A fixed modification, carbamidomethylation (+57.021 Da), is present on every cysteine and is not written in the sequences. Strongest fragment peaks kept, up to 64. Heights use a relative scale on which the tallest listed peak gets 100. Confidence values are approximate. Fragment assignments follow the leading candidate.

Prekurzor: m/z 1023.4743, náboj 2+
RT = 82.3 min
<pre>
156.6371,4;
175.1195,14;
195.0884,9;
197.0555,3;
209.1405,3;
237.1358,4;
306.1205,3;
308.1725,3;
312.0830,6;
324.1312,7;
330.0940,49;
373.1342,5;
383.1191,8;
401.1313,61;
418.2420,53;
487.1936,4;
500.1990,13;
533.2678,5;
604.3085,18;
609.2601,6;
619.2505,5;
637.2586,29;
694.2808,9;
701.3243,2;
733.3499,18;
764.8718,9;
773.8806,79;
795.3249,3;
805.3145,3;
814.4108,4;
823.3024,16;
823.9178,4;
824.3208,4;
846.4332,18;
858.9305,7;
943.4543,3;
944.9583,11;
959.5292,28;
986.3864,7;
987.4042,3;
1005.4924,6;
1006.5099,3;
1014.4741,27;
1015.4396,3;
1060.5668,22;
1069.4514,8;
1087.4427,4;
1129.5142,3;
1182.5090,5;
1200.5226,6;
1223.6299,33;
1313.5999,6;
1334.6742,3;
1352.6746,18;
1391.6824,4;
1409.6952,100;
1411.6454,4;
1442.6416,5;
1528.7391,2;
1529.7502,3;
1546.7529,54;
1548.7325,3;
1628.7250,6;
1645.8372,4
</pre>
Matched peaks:
175.1195  y1
195.0884  internal HG
197.0555  b2-H2O
209.1405  internal VH-CO
237.1358  internal VH
306.1205  internal HGE-H2O
308.1725  internal AVH
312.0830  b3-H2O
324.1312  internal HGE
330.0940  b3
373.1342  a4
383.1191  b4-H2O
401.1313  b4
418.2420  y4
487.1936  internal HGEY
500.1990  b5
533.2678  y5
604.3085  y6
609.2601  a6
619.2505  b6-H2O
637.2586  b6
694.2808  b7
733.3499  y7
764.8718  y14-H2O++
773.8806  y14++
805.3145  b8-H2O
814.4108  y15-H2O++
846.4332  y8
858.9305  y16++
944.9583  y18++
986.3864  b9
1014.4741  precursor-H2O++
1060.5668  y10
1087.4427  b10
1182.5090  b11-H2O
1200.5226  b11
1223.6299  y11
1313.5999  b12
1334.6742  y12-H2O
1352.6746  y12
1391.6824  y13-H2O
1409.6952  y13
1442.6416  b13
1528.7391  y14-H2O
1529.7502  y14-H2O M+1
1546.7529  y14
1628.7250  b15
Best hit: (+42.01)-DGDAVHGEYTLLEADGSVR (80%); else something unlisted (20%)
Neutral mass: 2044.934 Da

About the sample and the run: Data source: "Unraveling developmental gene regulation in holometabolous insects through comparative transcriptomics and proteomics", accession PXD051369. The biological source of the sample is Bombyx mori. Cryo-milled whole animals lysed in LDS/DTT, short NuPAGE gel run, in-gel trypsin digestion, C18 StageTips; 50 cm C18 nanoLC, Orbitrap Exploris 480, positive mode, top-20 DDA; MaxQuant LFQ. Conditions of this sample: material: whole animal; time: pupa, day 3 post-pupation; stage: pupa. Protein digestion was performed with trypsin. Instrument: Orbitrap Exploris 480; fragmentation: HCD.